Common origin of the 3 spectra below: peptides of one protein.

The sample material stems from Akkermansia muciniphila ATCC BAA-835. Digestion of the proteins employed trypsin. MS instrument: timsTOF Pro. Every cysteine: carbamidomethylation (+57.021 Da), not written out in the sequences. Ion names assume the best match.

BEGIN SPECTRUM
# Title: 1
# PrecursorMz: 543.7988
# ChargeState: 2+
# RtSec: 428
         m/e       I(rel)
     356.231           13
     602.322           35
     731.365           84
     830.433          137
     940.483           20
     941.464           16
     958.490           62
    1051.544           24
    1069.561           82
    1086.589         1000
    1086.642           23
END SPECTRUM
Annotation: 602.322 -> y(5); 731.365 -> y(6); 830.433 -> y(7); 958.490 -> y(8); 356.231 -> b(3); 940.483 -> y(8)-H2O; 941.464 -> y(8)-NH3; 1086.589 -> prec
Peptide: KQVEEQIGR
Estimated confidence: 99%

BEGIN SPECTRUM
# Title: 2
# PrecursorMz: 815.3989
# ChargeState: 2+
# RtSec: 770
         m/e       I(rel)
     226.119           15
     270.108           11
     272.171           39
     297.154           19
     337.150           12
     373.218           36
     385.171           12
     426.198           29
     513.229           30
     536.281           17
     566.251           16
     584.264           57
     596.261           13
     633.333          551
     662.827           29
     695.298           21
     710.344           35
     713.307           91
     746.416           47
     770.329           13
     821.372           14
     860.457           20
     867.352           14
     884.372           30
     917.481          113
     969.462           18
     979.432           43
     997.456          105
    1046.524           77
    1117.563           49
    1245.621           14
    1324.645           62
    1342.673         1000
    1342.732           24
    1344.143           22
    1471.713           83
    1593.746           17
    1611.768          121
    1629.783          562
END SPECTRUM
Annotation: 272.171 -> y(2); 373.218 -> y(3); 536.281 -> y(4); 633.333 -> y(5); 746.416 -> y(6); 860.457 -> y(7); 917.481 -> y(8); 1046.524 -> y(9); 1117.563 -> y(10); 1245.621 -> y(11); 1342.673 -> y(12); 1471.713 -> y(13); 385.171 -> b(4); 513.229 -> b(5); 584.264 -> b(6); 713.307 -> b(7); 770.329 -> b(8); 884.372 -> b(9); 997.456 -> b(10); 662.827 -> y(12)-H2O^2; 270.108 -> b(3)-H2O; 566.251 -> b(6)-H2O; 695.298 -> b(7)-H2O; 867.352 -> b(9)-NH3; 969.462 -> a(10); 1629.783 -> prec; 226.119 -> internal-PQ; 297.154 -> internal-PQA; 426.198 -> internal-EPQA
Peptide: GTEPQAEGNIPYTPR
Estimated confidence: 99%

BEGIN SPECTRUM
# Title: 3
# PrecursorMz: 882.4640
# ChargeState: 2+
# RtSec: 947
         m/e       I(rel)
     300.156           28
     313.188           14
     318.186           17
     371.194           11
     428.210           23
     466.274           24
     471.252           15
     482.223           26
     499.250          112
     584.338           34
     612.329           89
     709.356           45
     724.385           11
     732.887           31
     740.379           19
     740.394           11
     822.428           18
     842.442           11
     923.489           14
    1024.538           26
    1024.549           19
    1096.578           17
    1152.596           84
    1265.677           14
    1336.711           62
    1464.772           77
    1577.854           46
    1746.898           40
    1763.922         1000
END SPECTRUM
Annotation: 466.274 -> y(3); 709.356 -> y(5); 923.489 -> y(7); 1024.538 -> y(8); 1152.596 -> y(10); 1265.677 -> y(11); 1336.711 -> y(12); 1464.772 -> y(13); 732.887 -> y(13)^2; 1577.854 -> y(14); 300.156 -> b(3); 428.210 -> b(4); 499.250 -> b(5); 612.329 -> b(6); 740.394 -> b(8); 724.385 -> y(13)-NH3^2; 482.223 -> b(5)-NH3; 471.252 -> a(5); 584.338 -> a(6); 1763.922 -> prec
Peptide: GELQAIGATTLNEYRK
Estimated confidence: 99%

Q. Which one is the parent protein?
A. ATPase AAA-2 domain protein (Amuc_0059, B2ULB6).

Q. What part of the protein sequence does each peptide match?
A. KQVEEQIGR (60-68), GTEPQAEGNIPYTPR (69-83), GELQAIGATTLNEYRK (336-351).

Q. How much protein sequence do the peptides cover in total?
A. covered=40; length=860 residues; coverage=5%